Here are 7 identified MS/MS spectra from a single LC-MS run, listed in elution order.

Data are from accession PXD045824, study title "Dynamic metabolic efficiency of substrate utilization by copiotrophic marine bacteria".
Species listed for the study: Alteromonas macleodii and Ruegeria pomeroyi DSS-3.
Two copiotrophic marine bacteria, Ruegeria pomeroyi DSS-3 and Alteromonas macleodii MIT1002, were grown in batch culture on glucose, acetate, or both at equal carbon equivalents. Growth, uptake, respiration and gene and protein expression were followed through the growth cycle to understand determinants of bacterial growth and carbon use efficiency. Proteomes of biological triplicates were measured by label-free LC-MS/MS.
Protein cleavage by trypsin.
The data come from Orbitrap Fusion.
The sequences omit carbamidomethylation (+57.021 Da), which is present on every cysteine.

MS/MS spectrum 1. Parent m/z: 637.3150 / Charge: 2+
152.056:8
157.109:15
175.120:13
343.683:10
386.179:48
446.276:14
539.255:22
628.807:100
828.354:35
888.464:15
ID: RNDNAQEIASR (90%)
Precursor mass error: -1.3 ppm
Fragment ions: y1 (175.120), y4 (446.276), y8 (888.464), b3 (386.179), b7 (828.354), y1-H2O (157.109), y6-NH3(2+) (343.683), p-NH3(2+) (628.807)

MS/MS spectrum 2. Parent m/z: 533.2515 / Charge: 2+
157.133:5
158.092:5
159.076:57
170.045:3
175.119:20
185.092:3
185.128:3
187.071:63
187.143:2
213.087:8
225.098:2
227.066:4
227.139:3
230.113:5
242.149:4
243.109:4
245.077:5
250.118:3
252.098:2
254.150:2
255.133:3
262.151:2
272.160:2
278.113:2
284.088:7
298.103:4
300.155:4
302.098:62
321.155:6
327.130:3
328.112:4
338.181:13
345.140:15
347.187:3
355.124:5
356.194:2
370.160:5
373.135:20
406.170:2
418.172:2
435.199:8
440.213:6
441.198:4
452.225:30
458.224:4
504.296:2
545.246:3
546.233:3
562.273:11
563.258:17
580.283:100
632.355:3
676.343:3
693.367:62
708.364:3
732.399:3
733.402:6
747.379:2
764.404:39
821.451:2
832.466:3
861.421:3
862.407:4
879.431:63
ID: GEDAIQNYR (99%)
Precursor mass error: -0.2 ppm
Fragment ions: y1 (175.119), y2 (338.181), y3 (452.225), y4 (580.283), y5 (693.367), y5(2+) (347.187), y6 (764.404), y7 (879.431), b2 (187.071), b3 (302.098), b4 (373.135), y1-NH3 (158.092), y2-NH3 (321.155), y3-NH3 (435.199), y4-H2O (562.273), y4-NH3 (563.258), y5-NH3 (676.343), y6-NH3 (747.379), y7-H2O (861.421), y7-NH3 (862.407), b3-H2O (284.088), b4-H2O (355.124), a2 (159.076), a4 (345.140), int. AI-CO (157.133), int. AI (185.128), int. ED-H2O (227.066), int. IQ (242.149), int. QN (243.109), int. ED (245.077), int. NY-CO (250.118), int. NY (278.113), int. DAI (300.155), int. IQN (356.194), int. QNY (406.170)

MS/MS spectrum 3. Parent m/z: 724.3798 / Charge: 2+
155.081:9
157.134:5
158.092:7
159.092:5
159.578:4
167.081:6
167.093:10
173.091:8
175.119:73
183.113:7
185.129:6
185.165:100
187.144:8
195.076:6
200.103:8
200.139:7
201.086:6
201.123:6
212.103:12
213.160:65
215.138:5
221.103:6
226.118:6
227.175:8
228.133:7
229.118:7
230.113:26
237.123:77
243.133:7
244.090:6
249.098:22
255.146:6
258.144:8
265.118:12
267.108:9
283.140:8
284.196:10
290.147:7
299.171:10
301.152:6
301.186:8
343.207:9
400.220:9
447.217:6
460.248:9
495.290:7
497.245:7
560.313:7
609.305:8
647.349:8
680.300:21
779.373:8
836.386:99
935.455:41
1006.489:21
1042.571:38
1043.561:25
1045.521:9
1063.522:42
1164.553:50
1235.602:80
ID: VIATGAVGVNFEDR (99%)
Precursor mass error: -1.1 ppm
Fragment ions: y1 (175.119), y2 (290.147), y5 (680.300), y6 (779.373), y7 (836.386), y8 (935.455), y9 (1006.489), y10 (1063.522), y11 (1164.553), y12 (1235.602), b2 (213.160), b3 (284.196), y1-NH3 (158.092), y10-H2O (1045.521), y12-H2O(2+) (609.305), b6-H2O (495.290), a2 (185.165), int. AT-H2O (155.081), int. IA-CO (157.134), int. AT (173.091), int. IA (185.129), int. ATG-H2O (212.103), int. GAV (228.133), int. ATG (230.113), int. ATGA (301.152)

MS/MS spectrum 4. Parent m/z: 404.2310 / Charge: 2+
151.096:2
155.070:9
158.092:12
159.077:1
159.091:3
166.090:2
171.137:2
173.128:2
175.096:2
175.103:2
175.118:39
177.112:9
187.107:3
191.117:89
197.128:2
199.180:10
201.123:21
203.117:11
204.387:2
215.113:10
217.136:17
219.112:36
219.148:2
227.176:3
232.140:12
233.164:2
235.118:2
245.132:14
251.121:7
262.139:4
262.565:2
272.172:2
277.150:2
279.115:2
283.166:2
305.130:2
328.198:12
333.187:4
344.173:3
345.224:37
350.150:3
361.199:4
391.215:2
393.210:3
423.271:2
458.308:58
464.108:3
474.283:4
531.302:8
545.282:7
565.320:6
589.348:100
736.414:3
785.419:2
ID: AFMLLGR (99%)
Precursor mass error: +0.2 ppm
Fragment ions: y1 (175.118), y2 (232.140), y3 (345.224), y4 (458.308), y5 (589.348), y6 (736.414), b2 (219.112), b3 (350.150), y1-NH3 (158.092), y2-NH3 (215.113), y3-NH3 (328.198), a2 (191.117), int. LL-CO (199.180), int. ML-CO (217.136), int. LL (227.176), int. ML (245.132), int. FM-CO (251.121), int. FM (279.115)

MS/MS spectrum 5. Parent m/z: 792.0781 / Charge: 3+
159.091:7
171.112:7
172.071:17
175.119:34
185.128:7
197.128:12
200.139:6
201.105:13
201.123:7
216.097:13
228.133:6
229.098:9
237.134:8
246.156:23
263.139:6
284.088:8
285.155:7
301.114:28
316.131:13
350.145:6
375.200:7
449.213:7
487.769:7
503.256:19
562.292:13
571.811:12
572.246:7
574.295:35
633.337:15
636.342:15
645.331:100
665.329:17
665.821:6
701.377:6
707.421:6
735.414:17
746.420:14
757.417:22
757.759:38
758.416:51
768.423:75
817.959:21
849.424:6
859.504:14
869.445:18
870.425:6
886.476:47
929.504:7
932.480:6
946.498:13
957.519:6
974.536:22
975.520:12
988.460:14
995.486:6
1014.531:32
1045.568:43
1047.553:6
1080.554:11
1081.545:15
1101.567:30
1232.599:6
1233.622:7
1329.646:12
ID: VPDHIALIDAPMSGAQIAAQEAR (99%)
Precursor mass error: +0.6 ppm
Fragment ions: y1 (175.119), y2 (246.156), y3 (375.200), y4 (503.256), y5 (574.295), y6 (645.331), y7 (758.416), y8 (886.476), y9 (957.519), y10 (1014.531), y11 (1101.567), y12 (1232.599), y13 (1329.646), y13(2+) (665.329), b2 (197.128), b4 (449.213), b5 (562.292), b6 (633.337), b7 (746.420), b8 (859.504), b9 (974.536), b9(2+) (487.769), b10 (1045.568), b11(2+) (571.811), y8-NH3 (869.445), y21-H2O(2+) (1080.554), int. IA (185.128), int. PM-CO (201.105), int. SGA (216.097), int. PM (229.098), int. PMS (316.131), int. PDH (350.145), int. PMSGAQ (572.246)

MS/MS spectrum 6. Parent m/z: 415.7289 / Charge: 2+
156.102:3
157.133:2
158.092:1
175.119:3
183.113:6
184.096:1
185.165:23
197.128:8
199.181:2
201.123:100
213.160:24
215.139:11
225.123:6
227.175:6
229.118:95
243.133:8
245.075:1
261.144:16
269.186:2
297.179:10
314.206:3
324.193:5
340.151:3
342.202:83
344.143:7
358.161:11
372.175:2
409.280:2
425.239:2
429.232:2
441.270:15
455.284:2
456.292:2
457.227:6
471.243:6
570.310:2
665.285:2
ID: DLLVELE (98%)
Precursor mass error: -0.1 ppm
Fragment ions: y2 (261.144), b2 (229.118), b3 (342.202), b4 (441.270), b5 (570.310), y2-H2O (243.133), y3-H2O (372.175), y4-H2O (471.243), b3-H2O (324.193), a2 (201.123), a3 (314.206), int. LV-CO (185.165), int. LL-CO (199.181), int. LV (213.160), int. LL (227.175), int. LLVE (455.284)

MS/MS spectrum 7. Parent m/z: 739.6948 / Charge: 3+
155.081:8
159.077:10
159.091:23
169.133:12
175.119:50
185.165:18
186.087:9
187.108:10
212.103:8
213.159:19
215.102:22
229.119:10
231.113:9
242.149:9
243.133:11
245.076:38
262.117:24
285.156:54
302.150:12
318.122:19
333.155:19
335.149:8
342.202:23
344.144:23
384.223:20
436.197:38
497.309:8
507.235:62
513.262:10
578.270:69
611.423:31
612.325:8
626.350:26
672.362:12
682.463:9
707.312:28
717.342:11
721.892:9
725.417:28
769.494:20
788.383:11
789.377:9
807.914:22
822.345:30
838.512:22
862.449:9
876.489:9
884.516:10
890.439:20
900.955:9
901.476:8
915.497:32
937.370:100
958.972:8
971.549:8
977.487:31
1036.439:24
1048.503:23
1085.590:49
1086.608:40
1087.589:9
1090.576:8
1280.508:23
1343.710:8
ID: VGQVIEVIVDEVDDEAATCR (99%)
Precursor mass error: -0.2 ppm
Fragment ions: y1 (175.119), y2 (335.149), y3 (436.197), y4 (507.235), y5 (578.270), y6 (707.312), y7 (822.345), y8 (937.370), y9 (1036.439), y11 (1280.508), b3 (285.156), b4 (384.223), b5 (497.309), b6 (626.350), b7 (725.417), b8 (838.512), y2-NH3 (318.122), int. VI-CO (185.165), int. GQ (186.087), int. VD-CO (187.108), int. VI (213.159), int. VD (215.102), int. EV (229.119), int. IE (243.133), int. DE (245.076), int. VIE (342.202), int. VDE (344.144)